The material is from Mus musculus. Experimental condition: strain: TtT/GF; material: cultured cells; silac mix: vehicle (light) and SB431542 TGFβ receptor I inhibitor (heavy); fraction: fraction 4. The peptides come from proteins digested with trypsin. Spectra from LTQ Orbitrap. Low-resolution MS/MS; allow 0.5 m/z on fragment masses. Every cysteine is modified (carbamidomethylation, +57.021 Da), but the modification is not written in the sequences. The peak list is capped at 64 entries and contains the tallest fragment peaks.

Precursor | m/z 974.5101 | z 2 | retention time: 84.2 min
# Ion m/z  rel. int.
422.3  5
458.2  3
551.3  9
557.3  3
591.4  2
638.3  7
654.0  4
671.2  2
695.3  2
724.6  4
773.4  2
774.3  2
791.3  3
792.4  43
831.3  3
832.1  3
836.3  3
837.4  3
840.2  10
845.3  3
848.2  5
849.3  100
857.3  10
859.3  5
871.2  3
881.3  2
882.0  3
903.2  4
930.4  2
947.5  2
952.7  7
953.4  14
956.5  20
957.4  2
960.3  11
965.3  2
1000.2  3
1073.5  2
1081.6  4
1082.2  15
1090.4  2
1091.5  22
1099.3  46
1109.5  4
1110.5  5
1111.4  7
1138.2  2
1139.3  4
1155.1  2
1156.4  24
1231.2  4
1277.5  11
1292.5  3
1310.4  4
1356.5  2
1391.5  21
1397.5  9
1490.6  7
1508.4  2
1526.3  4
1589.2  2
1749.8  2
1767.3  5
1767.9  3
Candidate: VMQVVNWLEGPGSEQLR[+6.0201] - near certain
Formula: C79[13C]6H136N24O26S | Precursor error: +3.9 ppm | Matched intensity: 76% | Cleavages seen: 12 of 16 | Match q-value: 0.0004 | Precursor neutral mass: 1947.006 Da | Residues the ladder does not order: V1-M2, Q3-V4, L8-E9, Q15-L16
Peak labels:
ion	m/z
y(8)	849.3
b(9)	1099.3
y(7)	792.4
b(10)	1156.4
y(10)	1091.5
y(12)	1391.5
b(9)-NH3	1082.2
b(8)-NH3	953.4
y(11)	1277.5
y(9)-H2O	960.3
b(7)-NH3	840.2
b(7)	857.3
b(13)	1397.5
y(4)	551.3
y(13)	1490.6
y(5)	638.3
y(15) 2+	859.3
y(3)	422.3
b(9)-H2O	1081.6
b(10)-NH3	1139.3
b(12)	1310.4
y(8)-H2O	831.3
b(5)	557.3
b(4)	458.2
b(16)	1767.9
b(12)-H2O	1292.5
y(7)-H2O	774.3
b(6)	671.2
y(10)-H2O	1073.5
y(6)	695.3
b(16)-H2O	1749.8